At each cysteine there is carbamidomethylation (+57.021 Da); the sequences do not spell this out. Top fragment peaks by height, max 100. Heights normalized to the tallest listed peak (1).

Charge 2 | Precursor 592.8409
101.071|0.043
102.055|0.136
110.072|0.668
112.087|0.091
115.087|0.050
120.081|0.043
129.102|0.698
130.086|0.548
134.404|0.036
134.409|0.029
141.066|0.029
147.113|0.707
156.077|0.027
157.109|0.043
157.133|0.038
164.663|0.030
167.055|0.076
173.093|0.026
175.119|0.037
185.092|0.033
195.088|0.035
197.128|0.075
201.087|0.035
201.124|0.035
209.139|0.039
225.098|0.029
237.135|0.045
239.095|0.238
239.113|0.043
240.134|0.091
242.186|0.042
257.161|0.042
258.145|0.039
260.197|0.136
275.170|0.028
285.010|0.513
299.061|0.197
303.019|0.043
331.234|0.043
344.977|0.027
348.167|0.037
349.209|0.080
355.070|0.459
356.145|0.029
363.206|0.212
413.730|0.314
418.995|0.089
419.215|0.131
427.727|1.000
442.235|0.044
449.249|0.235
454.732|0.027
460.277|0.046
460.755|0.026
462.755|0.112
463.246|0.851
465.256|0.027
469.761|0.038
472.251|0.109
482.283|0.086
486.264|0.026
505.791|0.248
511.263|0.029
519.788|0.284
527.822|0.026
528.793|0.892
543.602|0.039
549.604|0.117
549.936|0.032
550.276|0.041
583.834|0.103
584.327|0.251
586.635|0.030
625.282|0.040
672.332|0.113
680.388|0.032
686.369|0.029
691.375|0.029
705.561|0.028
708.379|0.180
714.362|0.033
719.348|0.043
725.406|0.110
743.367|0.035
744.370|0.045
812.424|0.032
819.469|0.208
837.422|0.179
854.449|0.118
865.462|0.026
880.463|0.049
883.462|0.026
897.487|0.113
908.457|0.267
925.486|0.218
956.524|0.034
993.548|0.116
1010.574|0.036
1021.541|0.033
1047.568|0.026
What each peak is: y1 +K 147.113; y2 +I 260.197; y3 +A 331.234; y4 +E 460.277; y6 +PE 686.369; b6 725.406; b6²⁺ 363.206; b7 +E 854.449; b7²⁺ 427.727; b8 +A 925.486; b8²⁺ 463.246; b9²⁺ +I 519.788; y1-H2O 129.102; y1-NH3 130.086; y2-H2O 242.186; b4-NH3 482.283; b6-NH3 708.379; b7-NH3 837.422; b7-NH3²⁺ 419.215; b8-NH3 908.457; b8-NH3²⁺ 454.732; b9-NH3 1021.541; a8 897.487; precursor-H2O²⁺ 583.834; precursor-NH3²⁺ 584.327; internal-EA-CO 173.093; internal-SP 185.092; internal-EA 201.087; internal-PEE 356.145; imm E 102.055; imm R-NH3 112.087
Leading candidate: RRVSPEEAIK (prob. 99%)
Chemical formula: C50H89N17O16
Precursor mass error: -0.1 ppm
Matched intensity: 50%
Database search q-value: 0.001
Protein: Eukaryotic translation initiation factor 2 subunit 1 (Eif2s1, Q6ZWX6)
Observed mass: 1183.667 Da
Order not fixed by the main ion series: R1-S4, P5-E6

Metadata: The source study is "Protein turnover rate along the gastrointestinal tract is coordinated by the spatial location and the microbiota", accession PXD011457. The sample comes from Mus musculus. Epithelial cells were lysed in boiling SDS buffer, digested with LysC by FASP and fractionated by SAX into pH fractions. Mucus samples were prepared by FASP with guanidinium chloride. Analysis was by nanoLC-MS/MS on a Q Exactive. Sample details: fraction: SAX fraction pH 11. The spectra were recorded with HCD fragmentation.